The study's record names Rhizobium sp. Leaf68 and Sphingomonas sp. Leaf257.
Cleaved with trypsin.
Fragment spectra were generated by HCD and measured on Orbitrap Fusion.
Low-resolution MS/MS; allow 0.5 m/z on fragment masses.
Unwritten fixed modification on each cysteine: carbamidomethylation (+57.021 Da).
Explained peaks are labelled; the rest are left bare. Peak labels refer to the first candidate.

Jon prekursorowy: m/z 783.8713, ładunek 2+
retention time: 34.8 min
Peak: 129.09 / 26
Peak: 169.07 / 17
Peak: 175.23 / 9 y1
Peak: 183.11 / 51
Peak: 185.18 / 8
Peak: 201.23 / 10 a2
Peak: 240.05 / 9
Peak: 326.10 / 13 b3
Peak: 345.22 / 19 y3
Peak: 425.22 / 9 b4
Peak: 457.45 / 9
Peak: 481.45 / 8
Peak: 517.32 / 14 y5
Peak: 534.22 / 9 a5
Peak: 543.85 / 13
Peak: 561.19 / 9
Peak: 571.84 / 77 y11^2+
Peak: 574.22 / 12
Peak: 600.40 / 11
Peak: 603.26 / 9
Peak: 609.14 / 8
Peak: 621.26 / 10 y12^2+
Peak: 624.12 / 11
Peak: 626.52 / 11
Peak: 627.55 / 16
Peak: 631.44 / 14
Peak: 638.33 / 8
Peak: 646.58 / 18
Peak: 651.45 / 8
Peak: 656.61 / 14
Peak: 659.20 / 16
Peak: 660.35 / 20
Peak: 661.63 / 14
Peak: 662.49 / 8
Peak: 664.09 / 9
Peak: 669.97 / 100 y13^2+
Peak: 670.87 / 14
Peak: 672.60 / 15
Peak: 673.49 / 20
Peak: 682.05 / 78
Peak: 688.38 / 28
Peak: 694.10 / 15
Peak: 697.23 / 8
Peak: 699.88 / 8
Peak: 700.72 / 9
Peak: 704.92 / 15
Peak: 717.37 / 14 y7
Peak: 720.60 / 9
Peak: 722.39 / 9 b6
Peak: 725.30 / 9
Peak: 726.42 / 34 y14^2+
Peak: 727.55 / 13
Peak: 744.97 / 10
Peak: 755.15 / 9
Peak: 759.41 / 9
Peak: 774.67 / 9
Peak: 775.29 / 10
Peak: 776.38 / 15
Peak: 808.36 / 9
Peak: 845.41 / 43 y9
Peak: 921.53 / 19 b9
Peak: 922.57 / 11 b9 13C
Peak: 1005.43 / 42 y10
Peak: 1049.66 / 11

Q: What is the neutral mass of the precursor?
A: 1565.728 Da. Working: subtract the proton mass 1.00728 from the m/z, then multiply by 2.

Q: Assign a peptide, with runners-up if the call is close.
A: DLPVHCGAAEGDAVR
Estimated probability: 0.99

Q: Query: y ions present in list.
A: y1, y3, y5, y7, y9, y10, y11, y12, y13 and y14.

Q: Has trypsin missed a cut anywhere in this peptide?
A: No missed cleavages.

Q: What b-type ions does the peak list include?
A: b3, b4, b6 and b9.

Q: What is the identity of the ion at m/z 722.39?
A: Peak at m/z 722.39, assigned b6: the first 6 residues (DLPVHC), charge 1+.